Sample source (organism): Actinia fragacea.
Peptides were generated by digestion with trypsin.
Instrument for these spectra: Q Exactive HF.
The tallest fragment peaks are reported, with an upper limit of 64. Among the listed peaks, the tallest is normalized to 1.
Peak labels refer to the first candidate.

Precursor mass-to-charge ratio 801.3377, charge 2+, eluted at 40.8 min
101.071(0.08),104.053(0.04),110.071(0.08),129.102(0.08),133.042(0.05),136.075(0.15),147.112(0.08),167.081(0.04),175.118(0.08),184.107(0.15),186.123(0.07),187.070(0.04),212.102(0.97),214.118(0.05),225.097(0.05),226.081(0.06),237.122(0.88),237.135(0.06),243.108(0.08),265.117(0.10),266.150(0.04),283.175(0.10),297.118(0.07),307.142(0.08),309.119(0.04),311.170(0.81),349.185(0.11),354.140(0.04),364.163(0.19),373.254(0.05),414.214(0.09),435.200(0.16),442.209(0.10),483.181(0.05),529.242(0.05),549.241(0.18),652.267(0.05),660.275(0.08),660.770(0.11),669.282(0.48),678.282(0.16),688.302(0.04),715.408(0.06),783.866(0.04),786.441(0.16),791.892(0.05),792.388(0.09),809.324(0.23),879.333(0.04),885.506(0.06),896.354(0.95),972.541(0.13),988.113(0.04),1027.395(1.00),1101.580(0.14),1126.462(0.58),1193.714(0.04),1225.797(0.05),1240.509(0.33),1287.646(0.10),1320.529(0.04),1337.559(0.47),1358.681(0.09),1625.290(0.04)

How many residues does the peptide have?
It contains 14 residues.

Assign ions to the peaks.
  147.11 y1
  307.14 y2
  364.16 y3
  435.20 y4
  549.24 y5
  678.28 y6
  809.32 y7
  896.35 y8
  1027.40 y9
  1126.46 y10
  1240.51 y11
  1337.56 y12
  669.28 y12²⁺
  265.12 b2
  129.10 y1-H2O
  660.28 y6-H2O
  879.33 y8-NH3
  1320.53 y12-NH3
  660.77 y12-NH3²⁺
  688.30 b6-H2O
  237.12 a2
  184.11 internal PN-CO
  186.12 internal NV-CO
  212.10 internal PN
  214.12 internal NV
  243.11 internal NAG
  311.17 internal PNV
  442.21 internal PNVM
  529.24 internal PNVMS
  104.05 M immonium
  133.04 C(cam) immonium
  136.08 Y immonium

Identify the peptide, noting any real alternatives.
TYPNVMSMENAGC(+57.02)K
Est. probability: 0.90

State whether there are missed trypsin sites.
None were missed.

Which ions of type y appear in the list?
y1, y2, y3, y4, y5, y6, y7, y8, y9, y10, y11 and y12.

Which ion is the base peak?
m/z 1027.395 is assigned as y9, that is, the last 9 residues (MSMENAGCK), charge 1+.